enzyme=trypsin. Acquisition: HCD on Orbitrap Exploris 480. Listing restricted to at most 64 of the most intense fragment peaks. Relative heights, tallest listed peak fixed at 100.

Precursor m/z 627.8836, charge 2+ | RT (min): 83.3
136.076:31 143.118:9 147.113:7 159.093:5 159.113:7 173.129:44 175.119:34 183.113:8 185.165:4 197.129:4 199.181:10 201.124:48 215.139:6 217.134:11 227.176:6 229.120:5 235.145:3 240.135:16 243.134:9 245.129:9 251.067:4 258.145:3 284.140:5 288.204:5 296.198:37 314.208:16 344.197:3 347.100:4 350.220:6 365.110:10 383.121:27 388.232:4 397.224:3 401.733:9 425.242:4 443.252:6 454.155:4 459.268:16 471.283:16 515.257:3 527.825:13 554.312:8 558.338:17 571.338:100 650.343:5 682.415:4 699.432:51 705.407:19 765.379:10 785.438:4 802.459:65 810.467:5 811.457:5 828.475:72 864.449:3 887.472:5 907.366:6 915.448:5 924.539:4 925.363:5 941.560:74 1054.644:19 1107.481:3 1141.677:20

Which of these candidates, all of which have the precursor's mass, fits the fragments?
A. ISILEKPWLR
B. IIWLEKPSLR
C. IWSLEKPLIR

Pick A, ISILEKPWLR.

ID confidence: 99%
Marked peaks: 175.119: y1, 288.204: y2, 571.338: y4, 699.432: y5, 350.220: y5 2+, 828.475: y6, 941.560: y7, 471.283: y7 2+, 1054.644: y8, 527.825: y8 2+, 1141.677: y9, 201.124: b2, 314.208: b3, 554.312: y4-NH3, 810.467: y6-H2O, 924.539: y7-NH3, 183.113: b2-H2O, 296.198: b3-H2O, 173.129: a2, 199.181: internal IL-CO, 215.139: internal LE-CO, 227.176: internal IL, 240.135: internal EK-H2O, 243.134: internal LE, 258.145: internal EK, 284.140: internal PW, 397.224: internal PWL, 443.252: internal SILE, 159.093: imm(W)